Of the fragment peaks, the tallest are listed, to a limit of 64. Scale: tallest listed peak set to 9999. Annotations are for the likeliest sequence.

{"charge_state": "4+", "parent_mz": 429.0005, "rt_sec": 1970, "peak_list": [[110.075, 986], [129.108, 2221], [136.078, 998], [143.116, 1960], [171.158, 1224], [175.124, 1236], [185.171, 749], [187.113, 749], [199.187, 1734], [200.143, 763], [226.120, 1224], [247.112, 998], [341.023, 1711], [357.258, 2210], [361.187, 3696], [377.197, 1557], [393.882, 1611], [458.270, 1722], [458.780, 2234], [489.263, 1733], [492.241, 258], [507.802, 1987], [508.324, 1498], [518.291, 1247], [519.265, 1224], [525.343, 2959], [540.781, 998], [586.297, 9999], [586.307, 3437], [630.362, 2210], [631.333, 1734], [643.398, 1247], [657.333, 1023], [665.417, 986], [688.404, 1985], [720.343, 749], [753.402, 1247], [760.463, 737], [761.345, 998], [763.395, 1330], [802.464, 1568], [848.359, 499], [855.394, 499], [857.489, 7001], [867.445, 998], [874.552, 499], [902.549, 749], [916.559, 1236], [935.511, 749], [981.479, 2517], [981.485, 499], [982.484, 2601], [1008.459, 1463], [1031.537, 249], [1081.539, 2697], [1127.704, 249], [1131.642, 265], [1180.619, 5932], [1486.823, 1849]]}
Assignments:
y5	586.297
y3	361.187
b9 2+	507.802
y13	1486.823
internal HTLH	489.263
b8 2+	458.270
y8	935.511
b7-H2O	760.463
y10-H2O	1131.642
b10	1127.704
Best match: ILVTHTLHVLPQADR, good, 90%
Modifications: none
Elemental formula: C77H129N23O21
Monoisotopic mass: 1711.9733 Da
Mass error: -0.3 ppm
Backbone bonds with an ion: 6 of 14
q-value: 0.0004
Observed mass: 1711.973 Da
Stretches of unproven order: V3-L7, P11-Q12, A13-R15

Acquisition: The proteins had been digested by trypsin.